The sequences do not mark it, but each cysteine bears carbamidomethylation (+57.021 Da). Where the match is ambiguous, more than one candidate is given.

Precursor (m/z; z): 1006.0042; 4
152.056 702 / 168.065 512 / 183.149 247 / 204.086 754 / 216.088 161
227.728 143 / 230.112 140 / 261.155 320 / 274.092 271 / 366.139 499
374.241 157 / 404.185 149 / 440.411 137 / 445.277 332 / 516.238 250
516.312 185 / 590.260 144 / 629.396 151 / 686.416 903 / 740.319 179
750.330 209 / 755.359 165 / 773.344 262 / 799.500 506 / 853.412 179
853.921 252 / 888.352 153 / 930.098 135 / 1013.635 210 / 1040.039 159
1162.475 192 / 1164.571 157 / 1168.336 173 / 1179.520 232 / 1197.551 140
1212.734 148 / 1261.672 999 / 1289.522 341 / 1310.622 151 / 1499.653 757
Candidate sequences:
1. ASQTQQEDSGEQPLPPTSNQDLGEASLQATLLGLAALNK - probable
Chemical formula: C169H278N48O65
Cleavages seen: 13 of 38
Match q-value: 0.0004
Peak annotations:
230.112 internal QT
261.155 y2
374.241 y3
445.277 y4
516.238 b5
516.312 y5
629.396 y6
686.416 y7
773.344 b7
799.500 y8
1013.635 y10
1212.734 y12
1261.672 y25^2
1289.522 b12
1499.653 b14

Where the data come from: The digesting enzyme was trypsin. Precursors were fragmented using HCD.